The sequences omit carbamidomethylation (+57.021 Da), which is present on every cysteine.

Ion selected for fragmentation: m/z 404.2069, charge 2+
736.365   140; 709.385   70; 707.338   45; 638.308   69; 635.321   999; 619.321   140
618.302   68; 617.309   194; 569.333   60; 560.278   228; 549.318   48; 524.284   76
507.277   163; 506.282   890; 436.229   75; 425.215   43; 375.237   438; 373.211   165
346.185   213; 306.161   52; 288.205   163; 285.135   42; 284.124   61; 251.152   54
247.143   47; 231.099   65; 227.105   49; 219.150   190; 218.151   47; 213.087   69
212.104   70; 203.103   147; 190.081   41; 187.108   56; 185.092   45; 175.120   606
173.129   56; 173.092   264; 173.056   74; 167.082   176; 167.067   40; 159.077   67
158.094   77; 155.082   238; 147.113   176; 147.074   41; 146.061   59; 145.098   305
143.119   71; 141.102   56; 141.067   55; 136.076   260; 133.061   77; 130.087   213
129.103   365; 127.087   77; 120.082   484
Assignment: ATEMSIR - 99%
Chemical formula: C32H58N10O12S; Error: +4.5 ppm; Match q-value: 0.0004; Observed mass: 806.399 Da; Order taken from the database: none
Annotation: a2 145.098; b2-H2O 155.082; y1-NH3 158.094; b2 173.092; y1 175.120; internal TE-CO 203.103; internal TE-H2O 213.087; internal TE 231.099; b3-H2O 284.124; y2 288.205; y3 375.237; y4 506.282; y5-H2O 617.309; y5-NH3 618.302; y5 635.321; y6 736.365

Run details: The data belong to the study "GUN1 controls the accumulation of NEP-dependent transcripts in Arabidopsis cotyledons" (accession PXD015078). Sample: Arabidopsis thaliana. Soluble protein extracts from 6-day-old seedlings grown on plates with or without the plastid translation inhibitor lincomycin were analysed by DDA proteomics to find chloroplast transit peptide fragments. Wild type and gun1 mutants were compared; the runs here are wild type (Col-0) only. Conditions of this sample: strain: Col-0; genotype: wild type; material: seedlings (cotyledons); treatment: none (no lincomycin); time: 6 days after sowing; extract: soluble protein fraction. Digestion: trypsin. The mass spectrometer used for acquisition was Q Exactive.